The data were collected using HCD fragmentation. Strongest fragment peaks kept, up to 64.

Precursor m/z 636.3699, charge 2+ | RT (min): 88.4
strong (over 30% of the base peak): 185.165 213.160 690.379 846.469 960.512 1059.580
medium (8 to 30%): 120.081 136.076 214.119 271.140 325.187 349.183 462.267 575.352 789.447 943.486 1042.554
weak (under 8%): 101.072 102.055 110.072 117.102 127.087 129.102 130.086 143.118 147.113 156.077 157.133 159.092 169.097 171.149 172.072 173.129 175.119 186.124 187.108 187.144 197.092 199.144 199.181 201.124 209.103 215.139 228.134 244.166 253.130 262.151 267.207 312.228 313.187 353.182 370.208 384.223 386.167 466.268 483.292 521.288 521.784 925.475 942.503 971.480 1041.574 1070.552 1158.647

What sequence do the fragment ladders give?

A neutral mass of 1270.725 Da follows from the precursor at m/z 636.3699 with charge 2+.

y series | from C-terminus | start H2O + H+ (19.018):
y1 175.119: +156.101 = R
y2 262.151: +87.032 = S
y3 349.183: +87.032 = S
y4 462.267: +113.084 = L/I
y5 575.352: +113.085 = L/I
y6 690.379: +115.027 = D
y7 789.447: +99.068 = V
y8 846.469: +57.022 = G
y9 960.512: +114.043 = N
y10 1059.580: +99.068 = V
y11 1158.647: +99.067 = V
From the final y ion to the full peptide (MH+): 113.09 = L/I

From a start of one proton (1.007), the b ions read from the N-terminal end:
b2 213.160: +212.153 = a gap that fits L/I + V (order open)
b3 312.228: +99.068 = V
b5 483.292: +171.064 = a gap that fits G + N (order open)

The peptide LVVNGVDLLSSR is the match, with a theoretical mass of 1270.725 Da. Note that the steps do not separate L from I.

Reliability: secure, 99%
Fragment annotation: 185.17: a2, 213.16: b2, 1059.58: y10, 960.51: y9, 690.38: y6, 846.47: y8, 575.35: y5, 349.18: y3, 1042.55: y10-NH3, 271.14: int VNG, 789.45: y7, 462.27: y4, 943.49: y9-NH3, 214.12: int VN, 175.12: y1, 171.15: int VV-CO, 312.23: b3, 186.12: int VN-CO, 1158.65: y11, 521.29: y10-H2O++, 201.12: int LS, 262.15: y2, 172.07: int NG, 199.14: int VV, 173.13: int LS-CO, 466.27: b5-NH3, 483.29: b5, 370.21: int VVNG, 942.50: y9-H2O, 1041.57: y10-H2O, 521.78: y10-NH3++, 386.17: int NGVD, 313.19: int VVN